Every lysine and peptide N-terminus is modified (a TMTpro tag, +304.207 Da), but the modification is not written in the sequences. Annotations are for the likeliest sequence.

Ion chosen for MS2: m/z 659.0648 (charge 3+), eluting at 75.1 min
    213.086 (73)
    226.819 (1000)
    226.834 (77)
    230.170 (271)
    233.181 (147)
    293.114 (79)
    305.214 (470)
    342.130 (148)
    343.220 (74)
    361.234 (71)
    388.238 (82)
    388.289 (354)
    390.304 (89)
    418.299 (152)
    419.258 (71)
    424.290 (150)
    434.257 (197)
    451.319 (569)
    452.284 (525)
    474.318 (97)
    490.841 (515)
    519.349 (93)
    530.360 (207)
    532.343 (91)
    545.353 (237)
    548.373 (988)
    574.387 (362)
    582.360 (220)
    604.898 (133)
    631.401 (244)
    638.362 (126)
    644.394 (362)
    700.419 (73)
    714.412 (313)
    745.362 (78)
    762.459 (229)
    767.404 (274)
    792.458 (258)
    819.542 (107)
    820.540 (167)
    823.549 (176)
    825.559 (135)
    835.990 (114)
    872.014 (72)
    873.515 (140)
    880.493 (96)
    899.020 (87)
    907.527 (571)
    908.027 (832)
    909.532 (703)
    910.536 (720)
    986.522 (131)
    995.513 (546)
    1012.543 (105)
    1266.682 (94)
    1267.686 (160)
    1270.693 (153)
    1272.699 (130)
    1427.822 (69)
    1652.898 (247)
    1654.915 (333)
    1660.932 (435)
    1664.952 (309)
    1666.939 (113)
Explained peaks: 305.214: intact tag, 424.290: a1, 451.319: y1, 452.284: b1, 490.841: y3 2+, 530.360: y2-H2O, 548.373: y2, 604.898: y5 2+, 638.362: b2, 714.412: b6 2+, 762.459: y7 2+, 767.404: b3, 880.493: b4, 995.513: b5, 1427.822: b6
Proposed sequence: FWELDKPK - 99%
Modifications: only the fixed ones
Molecular formula: C76[13C]21H150N14[15N]6O22
Theoretical neutral mass: 1974.1760 Da
Mass error: -1.7 ppm
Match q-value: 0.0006
Source protein: Aerobactin siderophore biosynthesis protein iucB (iucB, Q6MMQ1)
Position in protein: 179-186
Precursor neutral mass: 1974.173 Da
Order not shown by the fragments: none

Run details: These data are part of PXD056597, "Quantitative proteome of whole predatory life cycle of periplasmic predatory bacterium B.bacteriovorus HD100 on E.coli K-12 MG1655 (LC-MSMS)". Biological source: Bdellovibrio bacteriovorus HD100. The sample: strain: HD100 and K-12 MG1655; material: cell pellet; genotype: wild type; medium: Ca/HEPES buffer. Proteolysis was carried out with trypsin. Measurements were performed with Orbitrap Fusion Lumos as the instrument.